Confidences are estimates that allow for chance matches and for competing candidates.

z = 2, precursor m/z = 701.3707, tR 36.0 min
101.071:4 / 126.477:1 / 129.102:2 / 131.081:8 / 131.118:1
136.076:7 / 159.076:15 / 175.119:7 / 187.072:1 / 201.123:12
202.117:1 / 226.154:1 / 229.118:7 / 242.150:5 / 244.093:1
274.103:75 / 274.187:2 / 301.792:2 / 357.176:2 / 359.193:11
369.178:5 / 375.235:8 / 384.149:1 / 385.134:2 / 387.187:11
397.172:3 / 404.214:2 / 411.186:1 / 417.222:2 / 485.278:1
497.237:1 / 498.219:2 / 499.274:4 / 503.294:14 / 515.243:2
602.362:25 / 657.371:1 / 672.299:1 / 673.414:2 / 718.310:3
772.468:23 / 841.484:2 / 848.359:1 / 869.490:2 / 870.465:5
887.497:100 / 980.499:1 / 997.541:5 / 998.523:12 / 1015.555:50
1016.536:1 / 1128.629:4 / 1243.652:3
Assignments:
175.12  y1
274.19  y2
375.24  y3
503.29  y4
602.36  y5
772.47  y7
887.50  y8
1015.56  y9
1128.63  y10
1243.65  y11
159.08  b2
274.10  b3
387.19  b4
515.24  b5
485.28  y4-H2O
869.49  y8-H2O
870.47  y8-NH3
997.54  y9-H2O
998.52  y9-NH3
499.27  y9-H2O^2+
369.18  b4-H2O
497.24  b5-H2O
498.22  b5-NH3
131.08  a2
359.19  a4
187.07  int(AD)
201.12  int(TV)
229.12  int(DL)
242.15  int(LQ)
244.09  int(QN[Deamidated])
357.18  int(DLQ)
101.07  Imm-Q
Likeliest peptide: SADLQN[Deamidated]AVVQTVR (prob. 99%)
Mods: deamidation on N6
Molecular formula: C58H100N18O22
Monoisotopic mass: 1400.7260 Da
Precursor mass error: +0.6 ppm
Intensity explained: 92%
Bonds covered: 10 of 12
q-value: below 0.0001
Source protein: Multifunctional fusion protein (SMACR_02805, A0A8S9A1V2)
Protein's organism: Sordaria macrospora
Measured neutral mass: 1400.727 Da

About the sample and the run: Organism of origin: Sordaria macrospora. Conditions of this sample: strain: R19027 (wild type); genotype: wild type; genome: PRJNA391581; material: mycelium; time: 7 days; medium: BMM liquid medium; method: trypsin digestion, pH 8. Proteins were cut into peptides with trypsin.